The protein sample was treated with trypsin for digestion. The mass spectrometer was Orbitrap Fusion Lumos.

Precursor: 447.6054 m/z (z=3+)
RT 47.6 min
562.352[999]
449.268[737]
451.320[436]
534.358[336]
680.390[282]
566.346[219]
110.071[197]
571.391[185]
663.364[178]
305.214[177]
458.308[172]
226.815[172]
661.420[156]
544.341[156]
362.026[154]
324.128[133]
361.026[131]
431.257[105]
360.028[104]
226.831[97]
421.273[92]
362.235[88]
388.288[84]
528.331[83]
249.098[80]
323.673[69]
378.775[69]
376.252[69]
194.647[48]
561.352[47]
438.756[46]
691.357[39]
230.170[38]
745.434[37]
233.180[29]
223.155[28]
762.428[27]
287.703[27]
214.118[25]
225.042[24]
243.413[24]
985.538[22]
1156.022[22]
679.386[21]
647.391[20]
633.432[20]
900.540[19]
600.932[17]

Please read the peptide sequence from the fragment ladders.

The precursor m/z of 447.6054 at charge 3+ translates to a neutral mass of 1339.794 Da.

y ions: C-terminus first, starting mass water plus a proton (19.018):
y1 451.320: +432.302 = K(+304.21)
y2 566.346: +115.026 = D
y3 680.390: +114.044 = N
From the end of the y ladder to the whole peptide (MH+): 660.41 = residues left unassigned

Start at 1.007 (a proton) and follow the b series from the N-terminus:
b1 362.235: +361.228 = G with the terminal +304.21
b2 449.268: +87.033 = S
b3 562.352: +113.084 = L/I
b4 661.420: +99.068 = V
From the last b ion to the whole peptide (MH+, less water): 661.37 = residues left unassigned

The match is [TMTpro]-GSLVNDK[TMTpro] (calculated mass 1339.796 Da). These steps cannot tell L from I.

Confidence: high, 98%
Assigned peaks: 214.118 int. VN, 305.214 intact tag, 362.235 b1, 421.273 a2, 431.257 b2-H2O, 449.268 b2, 451.320 y1, 534.358 a3, 544.341 b3-H2O, 562.352 b3, 566.346 y2, 661.420 b4, 663.364 y3-NH3, 680.390 y3, 762.428 y4-NH3